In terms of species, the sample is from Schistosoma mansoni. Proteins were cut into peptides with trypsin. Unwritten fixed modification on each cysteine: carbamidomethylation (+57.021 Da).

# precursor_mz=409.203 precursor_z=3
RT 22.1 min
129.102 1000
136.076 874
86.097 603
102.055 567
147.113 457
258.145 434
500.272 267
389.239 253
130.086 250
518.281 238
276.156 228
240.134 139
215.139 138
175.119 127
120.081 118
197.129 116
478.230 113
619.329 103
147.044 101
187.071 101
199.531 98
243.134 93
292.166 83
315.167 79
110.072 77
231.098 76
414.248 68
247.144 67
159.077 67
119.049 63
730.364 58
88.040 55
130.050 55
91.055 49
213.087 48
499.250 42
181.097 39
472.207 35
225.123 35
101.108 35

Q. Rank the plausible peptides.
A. YKADETEIEK, 99%

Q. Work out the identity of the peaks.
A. 147.113 y1, 276.156 y2, 389.239 y3, 518.281 y4, 619.329 y5, 292.166 b2, 478.230 b4, 129.102 y1-H2O, 130.086 y1-NH3, 258.145 y2-H2O, 500.272 y4-H2O, 730.364 y6-H2O, 159.077 internal AD-CO, 187.071 internal AD, 213.087 internal ET-H2O, 215.139 internal EI-CO, 225.123 internal EI-H2O, 231.098 internal ET, 243.134 internal EI, 315.167 internal KAD, 86.097 L/I immonium, 88.040 D immonium, 101.108 K immonium, 102.055 E immonium, 136.076 Y immonium

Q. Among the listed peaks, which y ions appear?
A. y1, y2, y3, y4 and y5.

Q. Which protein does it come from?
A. Major vault protein (A0A5K4F4G0), residues 782 to 791; the same sequence is also encoded elsewhere (other genes: 1).

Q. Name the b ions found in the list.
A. b2 and b4.

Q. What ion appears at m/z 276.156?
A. m/z 276.156, ion y2, the last 2 residues (EK), charge 1+.